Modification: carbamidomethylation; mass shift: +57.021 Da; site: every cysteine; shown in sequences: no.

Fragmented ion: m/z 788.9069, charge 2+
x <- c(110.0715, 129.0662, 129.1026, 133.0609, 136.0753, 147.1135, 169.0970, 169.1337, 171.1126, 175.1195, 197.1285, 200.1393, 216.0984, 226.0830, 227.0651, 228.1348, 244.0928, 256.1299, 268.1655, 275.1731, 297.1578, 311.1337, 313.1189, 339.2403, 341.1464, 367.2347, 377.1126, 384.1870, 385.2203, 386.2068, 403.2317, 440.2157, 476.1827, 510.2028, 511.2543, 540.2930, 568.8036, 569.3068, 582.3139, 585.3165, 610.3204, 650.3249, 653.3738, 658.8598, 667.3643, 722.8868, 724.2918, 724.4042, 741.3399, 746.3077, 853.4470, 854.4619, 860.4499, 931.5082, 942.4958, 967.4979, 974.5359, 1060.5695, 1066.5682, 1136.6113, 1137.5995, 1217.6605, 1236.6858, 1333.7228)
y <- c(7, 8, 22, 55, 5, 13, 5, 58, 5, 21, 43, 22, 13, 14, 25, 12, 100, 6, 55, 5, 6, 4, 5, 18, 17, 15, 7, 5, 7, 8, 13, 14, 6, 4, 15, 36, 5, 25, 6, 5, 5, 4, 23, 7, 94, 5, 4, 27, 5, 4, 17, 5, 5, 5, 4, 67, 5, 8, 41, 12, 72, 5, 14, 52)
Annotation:
y(1): 147.1135
y(2): 275.1731
y(3): 403.2317
y(4): 540.2930
y(5): 653.3738
y(6): 724.4042
y(7): 853.4470
y(8): 967.4979
y(9): 1066.5682
y(10): 1137.5995
y(10)^2: 569.3068
y(11): 1236.6858
y(12): 1333.7228
y(12)^2: 667.3643
b(2): 244.0928
b(3): 341.1464
b(4): 440.2157
b(5): 511.2543
b(6): 610.3204
y(1)-H2O: 129.1026
y(3)-H2O: 385.2203
y(3)-NH3: 386.2068
y(12)-NH3^2: 658.8598
y(13)-NH3^2: 722.8868
b(2)-H2O: 226.0830
b(2)-NH3: 227.0651
a(2): 216.0984
PV-CO internal: 169.1337
VA internal: 171.1126
PV internal: 197.1285
PVA internal: 268.1655
PVAV internal: 367.2347
H immonium: 110.0715
Call: DQPVAVNEALHQQK - secure
PTMs: none
Formula: C67H109N21O23
Calculated monoisotopic mass: 1575.8005 Da
Precursor error: -0.8 ppm
Backbone bonds with an ion: 12 of 13
Organism: Myxococcus xanthus
Stretches of unproven order: D1-Q2

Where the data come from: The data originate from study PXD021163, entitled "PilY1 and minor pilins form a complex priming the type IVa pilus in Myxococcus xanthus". Taxon: Myxococcus xanthus DK 1622. Sample details: strain: DK1622 derivative. The protein sample was treated with trypsin for digestion. Spectra were acquired on Q Exactive.